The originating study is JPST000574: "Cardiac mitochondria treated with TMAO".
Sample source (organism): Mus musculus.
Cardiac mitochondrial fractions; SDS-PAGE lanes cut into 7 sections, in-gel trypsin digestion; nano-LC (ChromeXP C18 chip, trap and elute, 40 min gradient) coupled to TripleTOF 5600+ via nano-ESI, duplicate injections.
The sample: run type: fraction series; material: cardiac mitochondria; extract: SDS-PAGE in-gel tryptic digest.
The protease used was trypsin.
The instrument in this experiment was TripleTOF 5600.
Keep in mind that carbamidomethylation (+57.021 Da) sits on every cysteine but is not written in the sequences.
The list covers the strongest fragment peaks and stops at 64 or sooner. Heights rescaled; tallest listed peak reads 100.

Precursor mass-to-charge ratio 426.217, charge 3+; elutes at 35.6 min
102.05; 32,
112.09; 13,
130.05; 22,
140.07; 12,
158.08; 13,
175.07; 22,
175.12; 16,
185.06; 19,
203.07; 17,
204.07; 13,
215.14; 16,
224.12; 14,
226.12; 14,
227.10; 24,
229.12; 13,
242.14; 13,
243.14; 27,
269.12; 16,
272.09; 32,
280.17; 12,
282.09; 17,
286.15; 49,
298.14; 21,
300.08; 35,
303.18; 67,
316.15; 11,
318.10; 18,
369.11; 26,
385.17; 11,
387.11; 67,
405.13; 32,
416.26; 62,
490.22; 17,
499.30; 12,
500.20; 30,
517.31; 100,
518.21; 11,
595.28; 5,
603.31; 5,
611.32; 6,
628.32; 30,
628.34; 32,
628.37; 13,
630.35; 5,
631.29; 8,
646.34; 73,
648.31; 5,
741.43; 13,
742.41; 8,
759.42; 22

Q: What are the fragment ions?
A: {"y1 +R": 175.12, "y2 +Q": 303.18, "y3 +L": 416.26, "y4 +T": 517.31, "y5 +E": 646.34, "y6 +L": 759.42, "b3 +DSD": 318.10, "b4 +S": 405.13, "b5 +I": 518.21, "b6 +L": 631.29, "y2-17": 286.15, "y4-18": 499.30, "y5-18": 628.34, "y6-18": 741.43, "y6-17": 742.41, "b3-18": 300.08, "b4-18": 387.11, "b5-18": 500.20, "internal-TL": 215.14, "internal-DSI-18": 298.14, "internal-DSI": 316.15, "immonium E": 102.05}

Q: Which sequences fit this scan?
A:
  DSDSILETLQR	confident, 99%

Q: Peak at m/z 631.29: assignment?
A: The identity of the m/z 631.29 peak is b6: the first 6 residues (DSDSIL), charge 1+.

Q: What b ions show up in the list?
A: b3, b4, b5 and b6.

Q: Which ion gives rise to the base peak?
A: The peak at m/z 517.31 comes from y4, that is, the last 4 residues (TLQR), charge 1+.

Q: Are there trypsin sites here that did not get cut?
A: No missed cleavages.